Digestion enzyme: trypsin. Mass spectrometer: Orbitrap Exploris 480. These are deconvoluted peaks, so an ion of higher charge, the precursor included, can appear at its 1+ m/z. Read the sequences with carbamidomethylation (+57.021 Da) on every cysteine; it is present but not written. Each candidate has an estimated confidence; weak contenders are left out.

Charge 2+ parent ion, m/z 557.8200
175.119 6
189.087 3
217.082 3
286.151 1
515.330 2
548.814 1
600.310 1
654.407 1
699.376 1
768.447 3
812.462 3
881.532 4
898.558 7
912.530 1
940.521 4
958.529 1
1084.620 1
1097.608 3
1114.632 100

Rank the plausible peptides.
SELNRVIQR - very high

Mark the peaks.
y1 (175.119); y4 (515.330); y7 (898.558); b2 (217.082); b5 (600.310); b6 (699.376); b7 (812.462); b8 (940.521); y2-NH3 (286.151); y5-NH3 (654.407); y6-NH3 (768.447); y7-NH3 (881.532); a2 (189.087); a8 (912.530); precursor-H2O^2+ (548.814); precursor (1114.632)